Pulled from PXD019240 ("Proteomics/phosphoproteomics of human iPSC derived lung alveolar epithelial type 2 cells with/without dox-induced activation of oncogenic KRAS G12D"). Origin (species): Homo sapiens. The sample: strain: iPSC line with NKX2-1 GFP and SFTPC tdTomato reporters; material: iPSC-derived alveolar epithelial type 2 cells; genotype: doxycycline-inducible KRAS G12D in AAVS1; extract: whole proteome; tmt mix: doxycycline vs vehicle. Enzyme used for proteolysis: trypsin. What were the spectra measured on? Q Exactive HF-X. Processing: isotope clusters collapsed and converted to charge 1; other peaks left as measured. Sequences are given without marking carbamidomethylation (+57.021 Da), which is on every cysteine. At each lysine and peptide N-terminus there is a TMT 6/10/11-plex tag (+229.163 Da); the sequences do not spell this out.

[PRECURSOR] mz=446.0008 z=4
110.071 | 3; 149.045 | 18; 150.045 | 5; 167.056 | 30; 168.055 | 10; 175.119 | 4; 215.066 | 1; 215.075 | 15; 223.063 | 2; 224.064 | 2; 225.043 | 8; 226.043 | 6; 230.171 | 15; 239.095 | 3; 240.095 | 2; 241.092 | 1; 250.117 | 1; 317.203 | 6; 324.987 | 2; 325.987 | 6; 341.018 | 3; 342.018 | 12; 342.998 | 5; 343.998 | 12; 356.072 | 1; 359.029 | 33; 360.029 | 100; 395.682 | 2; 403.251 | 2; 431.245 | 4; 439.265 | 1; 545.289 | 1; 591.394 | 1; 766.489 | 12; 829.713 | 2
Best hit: SNNQNVEPHKR
Chance of being right: 90%
Elemental formula: C69[13C]8H127N23[15N]2O23; Calculated monoisotopic mass: 1779.9746 Da; Error: -0.3 ppm; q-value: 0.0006; Protein: Rho guanine nucleotide exchange factor 26 (ARHGEF26, Q96DR7); Taxon: Homo sapiens; Observed mass: 1779.974 Da; Order not fixed by the main ion series: Q4-E7, P8-K10
Peak annotations: [(175.119, "y1"), (766.489, "y4"), (317.203, "b1"), (431.245, "b2"), (545.289, "b3"), (439.265, "y5-H2O 2+"), (403.251, "a2"), (110.071, "imm H"), (230.171, "intact tag")]